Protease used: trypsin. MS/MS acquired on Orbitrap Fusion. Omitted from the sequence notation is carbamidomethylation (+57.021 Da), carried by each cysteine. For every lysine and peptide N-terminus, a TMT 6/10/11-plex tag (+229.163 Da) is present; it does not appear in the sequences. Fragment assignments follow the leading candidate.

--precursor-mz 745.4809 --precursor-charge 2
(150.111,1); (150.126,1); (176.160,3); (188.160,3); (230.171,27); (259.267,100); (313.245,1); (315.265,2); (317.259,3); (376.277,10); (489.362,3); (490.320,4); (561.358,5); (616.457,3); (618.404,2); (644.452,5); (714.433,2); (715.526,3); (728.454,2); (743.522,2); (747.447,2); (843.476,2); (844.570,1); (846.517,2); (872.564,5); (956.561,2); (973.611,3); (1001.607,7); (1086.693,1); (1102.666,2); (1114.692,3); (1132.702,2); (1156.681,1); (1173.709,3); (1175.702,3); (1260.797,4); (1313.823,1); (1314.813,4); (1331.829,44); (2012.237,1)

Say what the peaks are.
ion	m/z
intact tag	230.171
y1	376.277
y2	489.362
a2	616.457
y3	618.404
b2	644.452
a3	715.526
b3	743.522
y4	747.447
a4	844.570
y5	846.517
b4	872.564
a5	973.611
b5	1001.607
a6	1086.693
b6	1114.692

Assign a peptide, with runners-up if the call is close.
GKVEELK
Confidence: near certain, 99%

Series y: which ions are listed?
y1, y2, y3, y4 and y5.

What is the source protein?
GTPase HflX (hflX, P94478), residues 64 to 70 (other genes whose proteins hold it: 1).